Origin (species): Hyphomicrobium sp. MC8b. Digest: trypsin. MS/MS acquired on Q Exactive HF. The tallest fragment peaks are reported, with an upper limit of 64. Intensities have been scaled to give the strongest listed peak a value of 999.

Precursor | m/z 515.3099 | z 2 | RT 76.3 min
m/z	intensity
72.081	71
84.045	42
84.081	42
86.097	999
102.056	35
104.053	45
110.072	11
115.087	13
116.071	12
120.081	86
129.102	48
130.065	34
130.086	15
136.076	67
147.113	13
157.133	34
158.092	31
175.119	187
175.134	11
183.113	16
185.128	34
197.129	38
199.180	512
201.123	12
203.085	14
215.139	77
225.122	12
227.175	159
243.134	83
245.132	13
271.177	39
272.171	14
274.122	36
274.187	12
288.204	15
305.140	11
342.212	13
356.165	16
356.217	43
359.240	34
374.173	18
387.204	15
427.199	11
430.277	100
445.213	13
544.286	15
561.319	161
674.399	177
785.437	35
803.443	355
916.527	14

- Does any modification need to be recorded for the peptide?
  The answer is no.

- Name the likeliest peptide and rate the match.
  {"LIEIMAALR": "99%"}

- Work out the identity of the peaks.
  - 84.045: imm E-H2O
- 86.097: imm L/I
- 102.056: imm E
- 104.053: imm M
- 157.133: int. AL-CO
- 158.092: y1-NH3
- 175.119: y1
- 185.128: int. AL
- 199.180: a2
- 203.085: int. MA
- 215.139: int. IE-CO
- 225.122: int. IE-H2O
- 227.175: b2
- 243.134: int. IE
- 245.132: int. IM
- 271.177: y2-NH3
- 274.122: int. MAA
- 288.204: y2
- 342.212: y3-NH3
- 356.165: int. EIM-H2O
- 356.217: b3
- 359.240: y3
- 374.173: int. EIM
- 387.204: int. IMAA
- 430.277: y4
- 445.213: int. EIMA
- 544.286: y5-NH3
- 561.319: y5
- 674.399: y6
- 785.437: y7-H2O
- 803.443: y7
- 916.527: y8

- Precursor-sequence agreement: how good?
  A theoretical m/z of 515.3099 puts the error at 0.0 ppm.

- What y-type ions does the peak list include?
  y1, y2, y3, y4, y5, y6, y7 and y8.